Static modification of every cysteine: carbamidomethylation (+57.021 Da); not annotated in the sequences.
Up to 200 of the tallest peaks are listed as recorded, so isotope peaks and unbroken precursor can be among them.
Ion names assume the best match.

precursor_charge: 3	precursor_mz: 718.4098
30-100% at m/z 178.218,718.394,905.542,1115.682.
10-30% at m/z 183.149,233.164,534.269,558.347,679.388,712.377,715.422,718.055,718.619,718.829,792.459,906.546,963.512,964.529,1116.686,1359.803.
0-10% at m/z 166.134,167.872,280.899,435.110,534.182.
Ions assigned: {"1115.68": "y10", "905.54": "y8", "792.46": "y7", "1116.69": "y10 iso1", "558.35": "y10^2+", "679.39": "y6", "906.55": "y8 iso1", "233.16": "a2", "534.27": "int. QK(gg)Y", "1359.80": "y12"}
Proposed peptide: LFQK(gg)YPFPILINSAFLK
Chance of being right: 90%
Error: -0.4 ppm
Share of listed intensity explained: 39%
Protein: Integrator complex subunit 7 (INTS7, Q9NVH2)
Position in protein: 51-67
Order not shown by the fragments: L1-Y5, P6-F7, P8-I9, N12-K17

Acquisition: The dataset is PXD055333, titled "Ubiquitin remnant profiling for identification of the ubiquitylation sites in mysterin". The material is from Homo sapiens. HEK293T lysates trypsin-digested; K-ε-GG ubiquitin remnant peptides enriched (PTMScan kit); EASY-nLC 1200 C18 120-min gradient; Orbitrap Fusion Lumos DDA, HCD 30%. Conditions of this sample: strain: HEK293T; material: cells; genotype: mysterin RING finger mutant (H4014N) overexpression; extract: K-ε-GG ubiquitin remnant peptide enrichment. Proteolytic enzyme: trypsin. Tandem mass spectra were obtained on Orbitrap Fusion Lumos by means of HCD fragmentation.